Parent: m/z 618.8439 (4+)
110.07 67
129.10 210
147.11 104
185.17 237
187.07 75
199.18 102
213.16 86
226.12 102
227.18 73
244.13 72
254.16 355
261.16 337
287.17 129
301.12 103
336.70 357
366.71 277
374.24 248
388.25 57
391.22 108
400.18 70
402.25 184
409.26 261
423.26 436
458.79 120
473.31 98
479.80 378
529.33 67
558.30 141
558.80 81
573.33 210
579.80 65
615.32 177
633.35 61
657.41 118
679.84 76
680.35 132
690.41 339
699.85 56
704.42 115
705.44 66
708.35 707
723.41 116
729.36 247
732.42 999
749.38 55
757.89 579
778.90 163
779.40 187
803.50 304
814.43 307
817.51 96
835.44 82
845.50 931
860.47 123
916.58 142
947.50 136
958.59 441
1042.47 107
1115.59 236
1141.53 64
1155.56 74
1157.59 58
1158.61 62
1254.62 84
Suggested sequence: [Acetyl]-RPHLSVILVGENPASHSYVLNK (98%)
Modifications: acetylation on the N-terminus; Elemental formula: C111H178N32O32; Monoisotopic mass: 2471.3285 Da; Precursor error: +7.3 ppm; Share of listed intensity explained: 66%; Protein: Bifunctional methylenetetrahydrofolate dehydrogenase/cyclohydrolase, mitochondrial (MTHFD2, P13995); Location: 67-88; Taxon: Homo sapiens; Residues the ladder does not order: R1-S5, P13-A14, S17-Y18
What each peak is: 147.11 -> y1 +K, 261.16 -> y2 +N, 374.24 -> y3 +L, 473.31 -> y4 +V, 723.41 -> y6 +SY, 860.47 -> y7 +H, 947.50 -> y8 +S, 1115.59 -> y10 +PA, 558.30 -> y10²⁺, 615.32 -> y11²⁺ +N, 679.84 -> y12²⁺ +E, 708.35 -> y13²⁺ +G, 757.89 -> y14²⁺ +V, 814.43 -> y15²⁺ +L, 633.35 -> b5, 732.42 -> b6 +V, 366.71 -> b6²⁺, 845.50 -> b7 +I, 423.26 -> b7²⁺, 958.59 -> b8 +L, 479.80 -> b8²⁺, 529.33 -> b9²⁺ +V, 129.10 -> y1-H2O, 244.13 -> y2-NH3, 699.85 -> y13-NH3²⁺, 749.38 -> y14-NH3²⁺, 704.42 -> a6, 817.51 -> a7, 185.17 -> VI-CO internal, 187.07 -> GE internal, 199.18 -> IL-CO internal, 213.16 -> VI internal, 227.18 -> IL internal, 301.12 -> GEN internal, 400.18 -> VGEN internal, 110.07 -> imm(H)

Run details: Material from Homo sapiens was analysed. The digesting enzyme was trypsin. How were the ions fragmented? By HCD.